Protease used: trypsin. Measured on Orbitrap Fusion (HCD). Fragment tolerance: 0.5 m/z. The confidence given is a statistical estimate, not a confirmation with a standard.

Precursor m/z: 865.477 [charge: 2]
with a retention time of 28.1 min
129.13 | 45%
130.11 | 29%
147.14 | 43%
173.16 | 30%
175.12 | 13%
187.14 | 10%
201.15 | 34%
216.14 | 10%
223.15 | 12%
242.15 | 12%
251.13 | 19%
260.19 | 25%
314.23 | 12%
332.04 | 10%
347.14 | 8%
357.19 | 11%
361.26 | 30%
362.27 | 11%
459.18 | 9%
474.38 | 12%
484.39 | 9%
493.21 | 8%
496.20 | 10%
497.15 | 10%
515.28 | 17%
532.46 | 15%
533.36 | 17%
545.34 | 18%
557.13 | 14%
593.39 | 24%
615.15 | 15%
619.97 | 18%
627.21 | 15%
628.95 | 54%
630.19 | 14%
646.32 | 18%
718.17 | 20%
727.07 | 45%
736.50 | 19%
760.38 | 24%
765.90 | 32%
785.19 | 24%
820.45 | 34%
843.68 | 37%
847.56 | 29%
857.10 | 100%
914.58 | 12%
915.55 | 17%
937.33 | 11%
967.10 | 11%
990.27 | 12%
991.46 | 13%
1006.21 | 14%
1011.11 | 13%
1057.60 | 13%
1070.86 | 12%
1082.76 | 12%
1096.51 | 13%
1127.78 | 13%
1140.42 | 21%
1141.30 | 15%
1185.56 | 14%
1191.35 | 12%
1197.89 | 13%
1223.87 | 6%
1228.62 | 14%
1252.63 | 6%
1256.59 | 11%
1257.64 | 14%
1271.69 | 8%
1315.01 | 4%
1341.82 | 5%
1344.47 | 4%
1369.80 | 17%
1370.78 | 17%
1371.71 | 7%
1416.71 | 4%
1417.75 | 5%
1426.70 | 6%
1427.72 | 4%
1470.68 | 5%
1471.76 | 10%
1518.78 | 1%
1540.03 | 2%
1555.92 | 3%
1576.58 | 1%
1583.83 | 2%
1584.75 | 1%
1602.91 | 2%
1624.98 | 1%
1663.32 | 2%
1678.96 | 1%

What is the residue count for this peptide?
Residue count: 15.

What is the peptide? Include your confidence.
1) TVLQDERQSQALTLK - 0.98

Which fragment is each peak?
- y1-H2O, 129.13
- y1, 147.14
- a2, 173.16
- b2, 201.15
- y2-H2O, 242.15
- y2, 260.19
- b3, 314.23
- y3, 361.26
- y4, 474.38
- y5, 545.34
- b10++, 593.39
- b11++, 628.95
- b13-H2O++, 727.07
- y7, 760.38
- y13++, 765.90
- b9, 1057.60
- b10, 1185.56
- a11, 1228.62
- b11, 1256.59
- y11-NH3, 1271.69
- a12, 1341.82
- b12, 1369.80
- b12 isotope, 1370.78
- y12, 1416.71
- b13, 1470.68
- a14, 1555.92
- b14, 1583.83
- b14 isotope, 1584.75

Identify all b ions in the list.
b2, b3, b9, b10, b11, b12, b13 and b14.

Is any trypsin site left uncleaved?
Missed sites: 1, after R7.